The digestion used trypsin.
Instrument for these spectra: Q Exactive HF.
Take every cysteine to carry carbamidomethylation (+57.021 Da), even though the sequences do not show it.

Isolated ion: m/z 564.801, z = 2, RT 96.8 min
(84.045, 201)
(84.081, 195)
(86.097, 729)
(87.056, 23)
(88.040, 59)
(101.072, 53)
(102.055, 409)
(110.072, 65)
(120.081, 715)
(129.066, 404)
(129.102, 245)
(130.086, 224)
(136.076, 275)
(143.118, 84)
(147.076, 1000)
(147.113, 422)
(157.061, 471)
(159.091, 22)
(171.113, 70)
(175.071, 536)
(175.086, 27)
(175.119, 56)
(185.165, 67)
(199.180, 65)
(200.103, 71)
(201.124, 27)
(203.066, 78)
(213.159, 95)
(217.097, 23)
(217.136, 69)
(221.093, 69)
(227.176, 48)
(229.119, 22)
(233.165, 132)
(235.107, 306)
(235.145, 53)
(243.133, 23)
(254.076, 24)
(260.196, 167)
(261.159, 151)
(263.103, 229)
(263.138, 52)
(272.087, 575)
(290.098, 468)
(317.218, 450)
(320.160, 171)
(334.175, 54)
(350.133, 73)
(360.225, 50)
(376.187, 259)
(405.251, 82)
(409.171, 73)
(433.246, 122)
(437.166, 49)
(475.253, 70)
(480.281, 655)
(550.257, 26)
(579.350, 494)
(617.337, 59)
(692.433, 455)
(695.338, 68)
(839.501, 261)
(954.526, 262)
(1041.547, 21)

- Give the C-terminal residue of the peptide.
  That is lysine (K).

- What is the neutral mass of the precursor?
  It comes to 1127.587 Da, via (m/z − 1.00728) × 2.

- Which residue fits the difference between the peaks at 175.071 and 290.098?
  Observed 115.027, residue mass 115.027, matched to aspartate (D).

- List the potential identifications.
  SSDFLVYGIK (confidence 99%)

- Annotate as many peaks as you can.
  84.081 -> Imm-K-NH3 | 86.097 -> Imm-L/I | 88.040 -> Imm-D | 120.081 -> Imm-F | 129.102 -> y1-H2O | 130.086 -> y1-NH3 | 136.076 -> Imm-Y | 143.118 -> internal GI-CO | 147.076 -> a2 | 147.113 -> y1 | 157.061 -> b2-H2O | 171.113 -> internal GI | 175.071 -> b2 | 185.165 -> internal LV-CO | 203.066 -> internal SD | 213.159 -> internal LV | 221.093 -> internal YG | 233.165 -> internal FL-CO | 235.107 -> internal DF-CO | 235.145 -> internal VY-CO | 260.196 -> y2 | 261.159 -> internal FL | 263.103 -> internal DF | 263.138 -> internal VY | 272.087 -> b3-H2O | 290.098 -> b3 | 317.218 -> y3 | 320.160 -> internal VYG | 334.175 -> internal YGI | 350.133 -> internal SDF | 360.225 -> internal FLV | 376.187 -> internal DFL | 409.171 -> a4 | 433.246 -> internal LVYG | 437.166 -> b4 | 475.253 -> internal DFLV | 480.281 -> y4 | 579.350 -> y5 | 692.433 -> y6 | 839.501 -> y7 | 954.526 -> y8

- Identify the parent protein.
  Lipoxygenase (LOC100803358, B3TDK9), residues 267 to 276.

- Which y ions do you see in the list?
  y1, y2, y3, y4, y5, y6, y7 and y8.

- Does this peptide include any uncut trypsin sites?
  No, none.